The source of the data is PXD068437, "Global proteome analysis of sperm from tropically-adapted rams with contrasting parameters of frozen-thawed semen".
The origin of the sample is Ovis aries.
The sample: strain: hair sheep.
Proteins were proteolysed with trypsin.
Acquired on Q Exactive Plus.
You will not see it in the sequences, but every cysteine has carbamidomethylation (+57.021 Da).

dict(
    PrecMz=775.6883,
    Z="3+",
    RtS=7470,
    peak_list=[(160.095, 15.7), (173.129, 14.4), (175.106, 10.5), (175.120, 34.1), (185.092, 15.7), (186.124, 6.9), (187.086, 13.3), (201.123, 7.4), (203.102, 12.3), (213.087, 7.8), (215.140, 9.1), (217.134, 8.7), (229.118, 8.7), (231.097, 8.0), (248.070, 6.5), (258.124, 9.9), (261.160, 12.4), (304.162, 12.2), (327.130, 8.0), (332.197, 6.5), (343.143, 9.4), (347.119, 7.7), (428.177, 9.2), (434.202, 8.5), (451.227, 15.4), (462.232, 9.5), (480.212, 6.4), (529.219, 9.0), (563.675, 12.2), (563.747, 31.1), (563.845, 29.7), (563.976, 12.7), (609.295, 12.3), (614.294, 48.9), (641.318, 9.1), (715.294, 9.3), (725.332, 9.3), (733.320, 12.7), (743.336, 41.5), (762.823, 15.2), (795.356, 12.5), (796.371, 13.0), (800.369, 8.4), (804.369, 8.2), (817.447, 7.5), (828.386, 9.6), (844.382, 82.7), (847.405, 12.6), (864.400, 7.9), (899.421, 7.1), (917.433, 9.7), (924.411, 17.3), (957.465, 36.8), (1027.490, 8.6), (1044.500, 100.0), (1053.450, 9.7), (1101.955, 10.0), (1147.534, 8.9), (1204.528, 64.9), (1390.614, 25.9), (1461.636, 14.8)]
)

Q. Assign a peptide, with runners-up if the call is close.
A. {"TTEGSAFGLAWCSLTEYFER": "99%"}

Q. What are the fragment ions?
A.
* 173.129 = internal-SL-CO
* 175.106 = a2
* 175.120 = y1
* 185.092 = b2-H2O
* 201.123 = internal-SL
* 203.102 = b2
* 213.087 = internal-TE-H2O
* 215.140 = internal-LT
* 231.097 = internal-TE
* 248.070 = internal-CS
* 258.124 = internal-AW
* 304.162 = y2
* 347.119 = internal-WC
* 434.202 = y3-NH3
* 451.227 = y3
* 529.219 = b6-H2O
* 614.294 = y4
* 725.332 = y5-H2O
* 733.320 = b8-H2O
* 743.336 = y5
* 844.382 = y6
* 864.400 = b9
* 917.433 = b10-H2O
* 957.465 = y7
* 1044.500 = y8
* 1204.528 = y9
* 1390.614 = y10
* 1461.636 = y11

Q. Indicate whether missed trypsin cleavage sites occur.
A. The peptide contains none.

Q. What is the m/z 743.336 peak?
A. The annotation at m/z 743.336 is y5, which stands for the last 5 residues (EYFER), charge 1+.

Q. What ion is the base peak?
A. Ion y8 is the peak at m/z 1044.500: the last 8 residues (SLTEYFER), charge 1+.